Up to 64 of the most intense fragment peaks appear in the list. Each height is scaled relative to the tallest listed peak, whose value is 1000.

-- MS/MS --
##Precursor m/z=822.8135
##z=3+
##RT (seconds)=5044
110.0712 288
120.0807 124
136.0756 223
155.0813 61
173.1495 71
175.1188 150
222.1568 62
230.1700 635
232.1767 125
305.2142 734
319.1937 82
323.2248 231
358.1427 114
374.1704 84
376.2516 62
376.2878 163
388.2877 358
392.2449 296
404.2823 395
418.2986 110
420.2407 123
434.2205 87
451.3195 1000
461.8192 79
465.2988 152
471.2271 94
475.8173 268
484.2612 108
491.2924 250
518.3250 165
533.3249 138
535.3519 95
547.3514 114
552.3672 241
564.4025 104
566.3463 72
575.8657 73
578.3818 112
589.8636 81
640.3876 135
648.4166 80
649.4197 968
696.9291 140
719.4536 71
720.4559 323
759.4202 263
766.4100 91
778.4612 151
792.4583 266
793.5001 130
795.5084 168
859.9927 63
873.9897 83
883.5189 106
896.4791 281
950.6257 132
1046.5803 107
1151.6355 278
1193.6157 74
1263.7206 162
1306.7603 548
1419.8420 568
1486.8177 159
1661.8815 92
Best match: (+304.21)-VNK(+304.21)PMELYYAPTK(+304.21) (0.99)
Mods: a TMTpro tag on the N-terminus, a TMTpro tag on K3 and a TMTpro tag on K13
Formula: C96[13C]21H187N19[15N]6O29S
Error: +0.5 ppm
Backbone bonds with an ion: 10 of 12
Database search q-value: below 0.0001
Neutral mass: 2465.419 Da
What each peak is: {"y1": 451.3195, "y3": 649.4197, "cleaved tag": 305.2142, "b1": 404.2823, "y4": 720.4559, "b3^2": 475.8173, "b8^2": 792.4583, "y2": 552.3672, "imm(Y)": 136.0756, "b2": 518.3250, "a1": 376.2878, "b3": 950.6257, "int PME": 358.1427, "y6": 1046.5803, "y5": 883.5189, "int PMEL": 471.2271, "b9^2": 873.9897, "b5^2": 589.8636}

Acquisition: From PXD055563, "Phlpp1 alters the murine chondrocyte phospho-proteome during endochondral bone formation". Source species: Mus musculus. Conditions of this sample: material: chondrocytes; extract: total protein (unenriched); fraction: 06. Protease: trypsin. Measurements were performed with Orbitrap Fusion Lumos as the instrument.